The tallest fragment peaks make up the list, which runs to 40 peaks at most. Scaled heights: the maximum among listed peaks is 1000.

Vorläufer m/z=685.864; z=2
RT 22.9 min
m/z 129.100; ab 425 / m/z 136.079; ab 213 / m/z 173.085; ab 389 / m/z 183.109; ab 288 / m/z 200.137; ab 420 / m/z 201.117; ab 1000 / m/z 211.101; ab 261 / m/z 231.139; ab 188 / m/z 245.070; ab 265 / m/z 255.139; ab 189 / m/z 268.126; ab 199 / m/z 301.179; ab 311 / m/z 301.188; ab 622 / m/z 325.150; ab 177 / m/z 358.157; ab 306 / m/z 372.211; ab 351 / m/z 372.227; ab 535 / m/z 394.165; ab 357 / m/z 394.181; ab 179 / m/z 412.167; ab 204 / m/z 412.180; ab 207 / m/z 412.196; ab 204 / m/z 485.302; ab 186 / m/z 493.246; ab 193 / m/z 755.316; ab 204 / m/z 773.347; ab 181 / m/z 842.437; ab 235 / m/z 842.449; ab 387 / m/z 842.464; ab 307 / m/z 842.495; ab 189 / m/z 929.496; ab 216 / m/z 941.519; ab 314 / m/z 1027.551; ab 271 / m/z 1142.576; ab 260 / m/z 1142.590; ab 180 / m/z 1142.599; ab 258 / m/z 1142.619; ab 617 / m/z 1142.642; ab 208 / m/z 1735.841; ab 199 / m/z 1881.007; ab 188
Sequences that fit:
1. EVGGSVEDLIAKGP, 99%
Mods: none
Elemental formula: C59H99N15O22
Monoisotopic mass: 1369.7089 Da
Bonds covered: 7 of 13
From protein: Cathepsin D (CTSD, P07339)
Position in protein: 38-51
Protein's organism: Homo sapiens
Observed mass: 1369.713 Da
Assignments:
- a2+, 201.117
- b2-H2O+, 211.101
- b3-H2O+, 268.126
- y3+, 301.188
- b4-H2O+, 325.150
- int EDL, 358.157
- y4+, 372.227
- b5-H2O+, 412.180
- y5+, 485.302
- b8-H2O+, 755.316
- b8+, 773.347
- y8+, 842.464
- y9+, 941.519
- y12+, 1142.599

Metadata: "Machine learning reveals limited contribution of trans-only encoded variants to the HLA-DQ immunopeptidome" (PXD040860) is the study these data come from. The sample was sourced from Homo sapiens. The samples were not digested with a protease. Run on TripleTOF 5600.